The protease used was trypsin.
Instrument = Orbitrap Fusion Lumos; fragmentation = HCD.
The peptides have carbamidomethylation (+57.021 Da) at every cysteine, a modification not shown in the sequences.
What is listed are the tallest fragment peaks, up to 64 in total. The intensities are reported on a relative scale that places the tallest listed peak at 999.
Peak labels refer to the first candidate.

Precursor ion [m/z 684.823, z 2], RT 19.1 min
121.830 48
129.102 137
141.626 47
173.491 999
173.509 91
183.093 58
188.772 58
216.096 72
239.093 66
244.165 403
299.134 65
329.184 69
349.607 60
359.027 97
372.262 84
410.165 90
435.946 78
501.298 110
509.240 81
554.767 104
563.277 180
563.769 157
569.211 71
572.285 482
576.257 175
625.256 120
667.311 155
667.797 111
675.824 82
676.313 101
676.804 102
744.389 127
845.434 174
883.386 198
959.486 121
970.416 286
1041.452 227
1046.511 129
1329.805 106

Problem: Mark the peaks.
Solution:
* 244.17 = y2 +PK
* 372.26 = y3 +K
* 501.30 = y4 +E
* 744.39 = y6 +NE
* 845.43 = y7 +T
* 959.49 = y8 +N
* 1046.51 = y9 +S
* 572.29 = y10 2+ +P
* 410.17 = b4
* 625.26 = b6 +NT
* 129.10 = y1-H2O
* 563.28 = y10-H2O 2+
* 563.77 = y10-NH3 2+
* 675.82 = parent-H2O 2+
* 676.31 = parent-NH3 2+
* 299.13 = internal-NPS

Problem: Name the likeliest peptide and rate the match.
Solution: (-17.03)-QNPSNTNEEKPK, probability 99%